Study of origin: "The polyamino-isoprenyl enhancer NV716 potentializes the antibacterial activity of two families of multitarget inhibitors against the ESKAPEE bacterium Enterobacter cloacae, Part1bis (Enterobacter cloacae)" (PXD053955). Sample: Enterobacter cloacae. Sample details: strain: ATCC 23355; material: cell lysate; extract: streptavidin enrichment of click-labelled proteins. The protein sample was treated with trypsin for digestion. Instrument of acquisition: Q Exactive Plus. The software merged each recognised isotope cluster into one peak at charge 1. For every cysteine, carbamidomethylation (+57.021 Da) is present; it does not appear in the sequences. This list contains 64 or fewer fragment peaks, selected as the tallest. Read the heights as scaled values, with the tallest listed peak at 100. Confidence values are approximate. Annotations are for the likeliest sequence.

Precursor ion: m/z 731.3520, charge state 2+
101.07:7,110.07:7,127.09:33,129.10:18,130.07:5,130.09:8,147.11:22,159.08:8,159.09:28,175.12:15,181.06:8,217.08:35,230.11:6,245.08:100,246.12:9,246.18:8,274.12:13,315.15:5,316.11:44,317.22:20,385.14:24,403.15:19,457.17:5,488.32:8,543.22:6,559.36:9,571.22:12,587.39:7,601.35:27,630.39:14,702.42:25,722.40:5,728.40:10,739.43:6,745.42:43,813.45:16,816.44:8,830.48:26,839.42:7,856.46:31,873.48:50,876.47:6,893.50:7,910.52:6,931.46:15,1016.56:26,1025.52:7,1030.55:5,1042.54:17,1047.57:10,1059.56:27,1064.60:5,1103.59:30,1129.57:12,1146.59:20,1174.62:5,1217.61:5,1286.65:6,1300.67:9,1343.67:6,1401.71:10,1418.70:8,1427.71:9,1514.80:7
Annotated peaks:
245.08 → b2
873.48 → y8
316.11 → b3
745.42 → y7
217.08 → a2
856.46 → y8-NH3
159.09 → immonium W
1059.56 → y9
385.14 → b4-H2O
147.11 → y1
317.22 → y3
1146.59 → y10
403.15 → b4
129.10 → y1-H2O
1042.54 → y9-NH3
630.39 → y6
274.12 → int SW
1129.57 → y10-NH3
571.22 → b5-H2O
728.40 → y7-NH3
246.12 → int SW-CO
559.36 → y5
130.09 → y1-NH3
246.18 → y2
159.08 → int AS
488.32 → y4
101.07 → immonium Q
315.15 → int WQ
First choice: DEASWQDAAK(+43.01)AVK (90%)
Modified residues: carbamylation on K10; Formula: C62H96N18O23; Monoisotopic mass: 1460.6896 Da; Precursor error: -0.1 ppm; Cleavages seen: 11 of 12; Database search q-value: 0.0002; Neutral mass: 1460.689 Da; Residues whose order the peaks leave open: D1-E2